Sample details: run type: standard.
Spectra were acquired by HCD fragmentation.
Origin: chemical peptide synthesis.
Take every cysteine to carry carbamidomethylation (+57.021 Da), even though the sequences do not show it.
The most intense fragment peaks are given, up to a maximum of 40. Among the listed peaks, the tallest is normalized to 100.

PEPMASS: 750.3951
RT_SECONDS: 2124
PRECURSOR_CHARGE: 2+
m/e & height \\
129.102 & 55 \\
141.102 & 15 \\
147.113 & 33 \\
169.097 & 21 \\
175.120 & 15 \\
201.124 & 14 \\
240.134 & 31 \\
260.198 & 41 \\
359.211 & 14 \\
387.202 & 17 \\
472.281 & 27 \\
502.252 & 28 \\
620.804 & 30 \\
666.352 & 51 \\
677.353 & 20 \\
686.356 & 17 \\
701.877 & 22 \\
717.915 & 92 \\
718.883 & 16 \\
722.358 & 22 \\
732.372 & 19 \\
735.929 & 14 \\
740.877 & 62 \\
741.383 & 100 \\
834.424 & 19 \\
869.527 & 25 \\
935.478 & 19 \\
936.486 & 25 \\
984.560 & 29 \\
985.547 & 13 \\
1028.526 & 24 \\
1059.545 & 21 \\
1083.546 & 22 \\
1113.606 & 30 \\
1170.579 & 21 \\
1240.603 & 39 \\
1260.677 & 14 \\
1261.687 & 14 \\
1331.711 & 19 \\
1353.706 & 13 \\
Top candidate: PAAFEDAGRLPDLK
Match confidence: near certain
Molecular formula: C67H106N18O21 | Monoisotopic mass: 1498.7780 Da | Share of listed intensity explained: 61% | Measured neutral mass: 1498.776 Da | Order taken from the database: A7-L10, P11-D12
Ions assigned:
y1: 147.113
y2: 260.198
y4: 472.281
y8: 869.527
y9: 984.560
y10: 1113.606
y11: 1260.677
y12: 1331.711
y12^2: 666.352
y13^2: 701.877
b2: 169.097
b3: 240.134
b4: 387.202
b10: 1028.526
b12: 1240.603
b12^2: 620.804
b13: 1353.706
b13^2: 677.353
y1-H2O: 129.102
a2: 141.102
a4: 359.211
parent-H2O^2: 741.383
y11+i: 1261.687